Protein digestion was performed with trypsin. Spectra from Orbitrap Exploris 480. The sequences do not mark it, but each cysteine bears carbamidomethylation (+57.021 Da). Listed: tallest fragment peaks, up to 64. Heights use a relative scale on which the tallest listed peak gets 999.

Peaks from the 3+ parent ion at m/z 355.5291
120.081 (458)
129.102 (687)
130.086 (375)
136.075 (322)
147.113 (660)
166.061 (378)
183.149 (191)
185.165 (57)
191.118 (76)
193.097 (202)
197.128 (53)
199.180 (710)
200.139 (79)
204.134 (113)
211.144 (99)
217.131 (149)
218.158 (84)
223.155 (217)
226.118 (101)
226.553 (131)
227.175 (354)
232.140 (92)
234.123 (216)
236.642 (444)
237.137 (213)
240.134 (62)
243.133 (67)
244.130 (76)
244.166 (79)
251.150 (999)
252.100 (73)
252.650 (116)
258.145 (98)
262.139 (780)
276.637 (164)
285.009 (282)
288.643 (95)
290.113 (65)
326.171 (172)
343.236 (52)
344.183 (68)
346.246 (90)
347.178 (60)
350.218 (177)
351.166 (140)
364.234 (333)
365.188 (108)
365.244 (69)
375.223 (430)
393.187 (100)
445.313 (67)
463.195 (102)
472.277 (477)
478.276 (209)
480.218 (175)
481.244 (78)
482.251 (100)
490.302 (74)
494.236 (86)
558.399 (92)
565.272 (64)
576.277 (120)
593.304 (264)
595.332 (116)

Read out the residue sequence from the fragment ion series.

The 3+ precursor ion, m/z 355.5291, has neutral mass 1063.565 Da.

y ladder, starting at 19.018 for water plus a proton, read from the C-terminus:
y1 147.113: +128.095 = K
y2 262.139: +115.026 = D
y3 375.223: +113.084 = L/I
y4 472.277: +97.054 = P
Final y -> MH+: 592.30 = an unresolved gap

Beginning at a proton (1.007), read the b ions from the N-terminus:
b2 251.150: +250.143 = a gap (could be H + L/I, in either order)
b3 364.234: +113.084 = L/I
b4 478.276: +114.042 = N
b5 593.304: +115.028 = D

Sequence with mass gaps: (250.143 Da)LNDPLDK. L is written for L/I.

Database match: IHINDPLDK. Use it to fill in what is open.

250.143: IH, 250.143 by calculation
Whole peptide: calculated 1063.566 Da, measured 1063.565.

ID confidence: confident, 99%
Fragment ions:
129.102	y1-H2O
130.086	y1-NH3
147.113	y1
183.149	internal-PL-CO
211.144	internal-PL
223.155	a2
236.642	y4++
244.130	y2-H2O
251.150	b2
262.139	y2
288.643	b5-NH3++
326.171	internal-DPL
364.234	b3
375.223	y3
472.277	y4
478.276	b4
480.218	internal-HIND
576.277	b5-NH3
593.304	b5